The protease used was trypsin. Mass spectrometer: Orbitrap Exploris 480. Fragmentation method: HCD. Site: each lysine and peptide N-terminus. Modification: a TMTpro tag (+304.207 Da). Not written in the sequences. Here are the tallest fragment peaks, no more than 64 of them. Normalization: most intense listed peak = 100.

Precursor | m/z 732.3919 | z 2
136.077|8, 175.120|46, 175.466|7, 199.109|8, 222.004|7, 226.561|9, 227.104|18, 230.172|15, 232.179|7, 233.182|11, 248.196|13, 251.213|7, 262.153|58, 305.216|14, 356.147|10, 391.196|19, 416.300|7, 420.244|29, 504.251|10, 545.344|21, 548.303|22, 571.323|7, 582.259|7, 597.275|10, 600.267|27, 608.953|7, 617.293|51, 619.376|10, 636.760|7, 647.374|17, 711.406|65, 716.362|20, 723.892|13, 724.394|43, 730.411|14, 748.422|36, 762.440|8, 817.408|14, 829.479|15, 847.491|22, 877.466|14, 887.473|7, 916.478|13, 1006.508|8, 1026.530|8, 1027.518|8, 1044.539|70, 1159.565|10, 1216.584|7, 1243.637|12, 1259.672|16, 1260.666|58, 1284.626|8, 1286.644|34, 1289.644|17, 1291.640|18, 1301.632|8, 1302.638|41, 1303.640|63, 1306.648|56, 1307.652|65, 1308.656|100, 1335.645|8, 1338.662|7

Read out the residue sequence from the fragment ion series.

Neutral mass 1462.769 Da (precursor m/z 732.3919, 2+).

y series (read from the C-terminus; start 19.018, water plus a proton):
y1 175.120: +156.102 = R
y2 262.153: +87.033 = S
y3 391.196: +129.043 = E
y5 617.293: +226.097 = tentatively E + P, order unknown
y6 716.362: +99.069 = V
y7 817.408: +101.046 = T
y8 916.478: +99.070 = V
y9 1044.539: +128.061 = Q
From the final y ion to the full peptide (MH+): 419.24 = D with the terminal +304.21

b ladder, starting at 1.007 for a proton, read from the N-terminus:
b1 420.244: +419.237 = D with the terminal +304.21
b2 548.303: +128.059 = Q
b3 647.374: +99.071 = V
b4 748.422: +101.048 = T
b5 847.491: +99.069 = V

So far the sequence reads DQVTV<gap 226.097>ESR, with masses in place of the unread parts.

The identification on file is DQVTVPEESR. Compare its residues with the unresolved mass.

226.097: PE, 226.095 by calculation
The whole peptide comes to 1462.759 Da, against 1462.769 measured.

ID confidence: 99%
Peaks accounted for:
y1 175.120
y2 262.153
whole tag 305.216
internal-PEE 356.147
y3 391.196
b1 420.244
b2 548.303
y5-NH3 600.267
y5 617.293
a3 619.376
b3 647.374
y6 716.362
b4-H2O 730.411
b4 748.422
y7 817.408
b5-H2O 829.479
b5 847.491
y8 916.478
y9-H2O 1026.530
y9-NH3 1027.518
y9 1044.539